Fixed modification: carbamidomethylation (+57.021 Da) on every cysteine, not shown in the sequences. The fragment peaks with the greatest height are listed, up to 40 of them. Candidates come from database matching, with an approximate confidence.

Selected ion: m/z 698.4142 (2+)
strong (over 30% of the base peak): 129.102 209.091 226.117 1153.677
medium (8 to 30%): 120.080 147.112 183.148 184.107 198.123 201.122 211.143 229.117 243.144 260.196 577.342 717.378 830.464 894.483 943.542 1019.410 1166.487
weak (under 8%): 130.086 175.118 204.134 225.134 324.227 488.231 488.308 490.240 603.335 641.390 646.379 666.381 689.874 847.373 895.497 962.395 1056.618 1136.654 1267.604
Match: NKPILLNDLDLK
Confidence: high, 99%
Chemical formula: C63H110N16O19
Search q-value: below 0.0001
Protein match: CCR4-NOT transcription complex subunit let-711 (let-711, Q20937)
Location: 1393-1404
Organism: Caenorhabditis elegans
Stretches of unproven order: L9-D10
What each peak is: 129.102 y1-H2O, 130.086 y1-NH3, 147.112 y1, 183.148 internal PI-CO, 201.122 internal DL-CO, 211.143 internal PI, 225.134 b2-H2O, 226.117 b2-NH3, 229.117 internal DL, 243.144 b2, 260.196 y2, 324.227 internal PIL, 488.308 y4, 577.342 y10++, 603.335 y5, 641.390 y11++, 666.381 internal PILLND, 717.378 y6, 830.464 y7, 943.542 y8, 1056.618 y9, 1136.654 y10-NH3, 1153.677 y10

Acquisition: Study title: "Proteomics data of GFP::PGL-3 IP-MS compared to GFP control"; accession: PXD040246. organism=Caenorhabditis elegans. Experimental condition: material: embryos; treatment: heat stress (26 °C); extract: GFP-Trap immunoprecipitation. Digestion: trypsin. The peptide ions were fragmented by HCD; the mass spectrometer was Orbitrap Exploris 480.